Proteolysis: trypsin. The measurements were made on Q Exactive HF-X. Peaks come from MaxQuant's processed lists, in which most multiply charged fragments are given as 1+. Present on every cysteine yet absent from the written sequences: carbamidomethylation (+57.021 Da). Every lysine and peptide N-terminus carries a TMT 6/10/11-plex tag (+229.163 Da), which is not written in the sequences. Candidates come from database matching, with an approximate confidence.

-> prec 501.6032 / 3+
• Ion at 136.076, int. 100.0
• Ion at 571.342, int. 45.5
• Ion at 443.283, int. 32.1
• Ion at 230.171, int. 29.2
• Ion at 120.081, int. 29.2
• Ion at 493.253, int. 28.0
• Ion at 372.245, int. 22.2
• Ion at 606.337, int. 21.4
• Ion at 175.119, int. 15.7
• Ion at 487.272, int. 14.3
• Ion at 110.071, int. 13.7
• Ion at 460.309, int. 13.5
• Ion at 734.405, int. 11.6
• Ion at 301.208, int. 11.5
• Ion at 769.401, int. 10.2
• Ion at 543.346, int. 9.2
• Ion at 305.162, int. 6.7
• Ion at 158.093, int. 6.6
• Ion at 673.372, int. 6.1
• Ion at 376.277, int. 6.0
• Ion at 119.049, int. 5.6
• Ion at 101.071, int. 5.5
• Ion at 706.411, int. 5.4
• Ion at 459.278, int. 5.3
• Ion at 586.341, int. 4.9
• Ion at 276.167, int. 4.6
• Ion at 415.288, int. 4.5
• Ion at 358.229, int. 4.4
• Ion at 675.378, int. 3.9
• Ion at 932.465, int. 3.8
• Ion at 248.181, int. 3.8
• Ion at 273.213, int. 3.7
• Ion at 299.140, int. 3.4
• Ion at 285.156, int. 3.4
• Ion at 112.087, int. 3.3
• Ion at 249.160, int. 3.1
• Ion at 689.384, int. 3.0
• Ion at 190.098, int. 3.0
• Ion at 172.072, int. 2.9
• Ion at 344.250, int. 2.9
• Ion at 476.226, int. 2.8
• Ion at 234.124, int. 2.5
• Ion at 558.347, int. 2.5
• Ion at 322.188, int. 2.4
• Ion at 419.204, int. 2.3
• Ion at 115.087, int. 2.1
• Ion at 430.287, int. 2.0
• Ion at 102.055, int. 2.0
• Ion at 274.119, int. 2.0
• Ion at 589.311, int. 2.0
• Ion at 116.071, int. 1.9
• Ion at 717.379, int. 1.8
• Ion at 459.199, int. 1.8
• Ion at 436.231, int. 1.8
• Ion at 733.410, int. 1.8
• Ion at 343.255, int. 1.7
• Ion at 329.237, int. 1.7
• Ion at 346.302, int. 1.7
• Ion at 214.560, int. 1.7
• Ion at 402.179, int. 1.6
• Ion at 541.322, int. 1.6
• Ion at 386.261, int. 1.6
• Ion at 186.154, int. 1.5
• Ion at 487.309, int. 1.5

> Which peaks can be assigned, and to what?
  175.12 y1 +R
  322.19 y2 +F
  436.23 y3 +N
  493.25 y4 +G
  606.34 y5 +L
  769.40 y6 +Y
  932.47 y7 +Y
  301.21 b1 +A
  372.25 b2 +A
  443.28 b3 +A
  571.34 b4 +Q
  734.41 b5 +Y
  158.09 y1-NH3
  305.16 y2-NH3
  419.20 y3-NH3
  476.23 y4-NH3
  589.31 y5-NH3
  717.38 b5-NH3
  273.21 a1
  344.25 a2
  415.29 a3
  543.35 a4
  706.41 a5
  172.07 internal-GN
  285.16 internal-LGN
  101.07 Q immonium
  112.09 R-NH3 immonium
  120.08 F immonium
  136.08 Y immonium
  230.17 intact tag

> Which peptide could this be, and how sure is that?
AAAQYYLGNFR
Est. probability: 99%